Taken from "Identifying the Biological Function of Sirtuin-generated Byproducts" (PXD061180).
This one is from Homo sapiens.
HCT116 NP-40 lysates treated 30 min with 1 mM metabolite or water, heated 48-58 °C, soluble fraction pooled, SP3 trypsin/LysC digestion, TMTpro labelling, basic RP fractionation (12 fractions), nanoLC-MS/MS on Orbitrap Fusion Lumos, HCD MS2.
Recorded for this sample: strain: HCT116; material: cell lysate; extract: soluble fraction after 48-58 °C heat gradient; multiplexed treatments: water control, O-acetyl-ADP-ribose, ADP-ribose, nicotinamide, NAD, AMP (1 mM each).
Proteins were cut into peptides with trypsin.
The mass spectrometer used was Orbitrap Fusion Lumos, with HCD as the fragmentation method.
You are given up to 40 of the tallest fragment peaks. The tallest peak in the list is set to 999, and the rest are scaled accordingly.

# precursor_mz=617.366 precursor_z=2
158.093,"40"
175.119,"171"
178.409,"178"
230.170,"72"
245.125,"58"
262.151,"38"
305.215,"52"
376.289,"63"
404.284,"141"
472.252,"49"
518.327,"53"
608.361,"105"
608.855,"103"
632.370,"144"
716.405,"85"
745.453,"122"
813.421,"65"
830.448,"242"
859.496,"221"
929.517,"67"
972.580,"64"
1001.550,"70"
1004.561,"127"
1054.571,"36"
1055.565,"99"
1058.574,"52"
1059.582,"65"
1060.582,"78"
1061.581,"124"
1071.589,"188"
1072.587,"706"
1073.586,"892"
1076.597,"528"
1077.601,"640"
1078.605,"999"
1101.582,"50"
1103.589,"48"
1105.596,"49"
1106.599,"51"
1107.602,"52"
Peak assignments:
y1 +R	175.119
y2 +S	262.151
y7	716.405
y8 +N	830.448
b1 +[+304.2071]-V	404.284
b2 +N	518.327
b4 +GG	632.370
b5 +L	745.453
b6 +N	859.496
b7 +L	972.580
y1-NH3	158.093
y2-NH3	245.125
y4-NH3	472.252
y8-NH3	813.421
a1	376.289
precursor-H2O²⁺	608.361
precursor-NH3²⁺	608.855
intact tag	305.215
Candidates, best first: {"[+304.2071]-VNGGLNLSR": "near certain"}
Modified residues: a TMTpro tag on the N-terminus; Formula: C46[13C]7H93N15[15N]2O16; Matched intensity: 26%; Backbone bonds with an ion: 7 of 8; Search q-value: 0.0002; Protein's organism: Homo sapiens; Observed mass: 1232.717 Da; Order taken from the database: none